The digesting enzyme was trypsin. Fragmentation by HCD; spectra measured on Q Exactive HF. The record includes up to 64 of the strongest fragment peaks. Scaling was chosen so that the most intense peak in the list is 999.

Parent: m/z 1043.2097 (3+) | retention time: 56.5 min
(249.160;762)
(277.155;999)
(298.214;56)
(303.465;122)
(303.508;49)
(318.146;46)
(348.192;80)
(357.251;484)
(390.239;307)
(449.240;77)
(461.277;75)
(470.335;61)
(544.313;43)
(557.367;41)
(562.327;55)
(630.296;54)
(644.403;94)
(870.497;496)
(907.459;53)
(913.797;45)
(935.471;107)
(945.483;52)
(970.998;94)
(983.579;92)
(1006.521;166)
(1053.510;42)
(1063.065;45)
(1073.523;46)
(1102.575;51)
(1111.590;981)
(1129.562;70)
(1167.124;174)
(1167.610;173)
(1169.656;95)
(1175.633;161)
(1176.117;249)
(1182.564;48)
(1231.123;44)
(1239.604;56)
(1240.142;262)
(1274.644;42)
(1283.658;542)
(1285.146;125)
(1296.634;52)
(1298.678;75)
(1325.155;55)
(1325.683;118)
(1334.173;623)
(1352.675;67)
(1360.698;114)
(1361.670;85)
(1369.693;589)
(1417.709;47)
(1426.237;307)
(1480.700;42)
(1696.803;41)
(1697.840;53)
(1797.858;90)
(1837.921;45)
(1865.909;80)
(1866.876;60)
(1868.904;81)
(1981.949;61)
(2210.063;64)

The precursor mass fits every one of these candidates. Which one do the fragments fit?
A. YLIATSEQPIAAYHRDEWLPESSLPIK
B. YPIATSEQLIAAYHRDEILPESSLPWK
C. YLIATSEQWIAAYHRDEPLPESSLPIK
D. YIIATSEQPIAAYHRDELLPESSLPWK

Selected: A, YLIATSEQPIAAYHRDEWLPESSLPIK. Totals of matched b and y ions: 23 for A, 6 for B, 18 for C and 17 for D.

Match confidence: firm
Ion assignments: {"249.160": "a2", "277.155": "b2", "298.214": "int(LIA)", "357.251": "y3", "390.239": "b3", "461.277": "b4", "470.335": "y4", "544.313": "b5-H2O", "557.367": "y5", "562.327": "b5", "644.403": "y6", "870.497": "y8", "935.471": "y15^2", "970.998": "y16^2", "983.579": "y9", "1006.521": "y17^2", "1063.065": "y18^2", "1102.575": "y19-H2O^2", "1111.590": "y19^2", "1129.562": "b19^2", "1169.656": "y10", "1175.633": "y20^2", "1231.123": "y21-H2O^2", "1240.142": "y21^2", "1274.644": "y22-H2O^2", "1283.658": "y22^2", "1325.155": "y23-H2O^2", "1325.683": "y23-NH3^2", "1334.173": "y23^2", "1360.698": "y24-H2O^2", "1369.693": "y24^2", "1417.709": "y25-NH3^2", "1426.237": "y25^2", "1697.840": "b15-NH3"}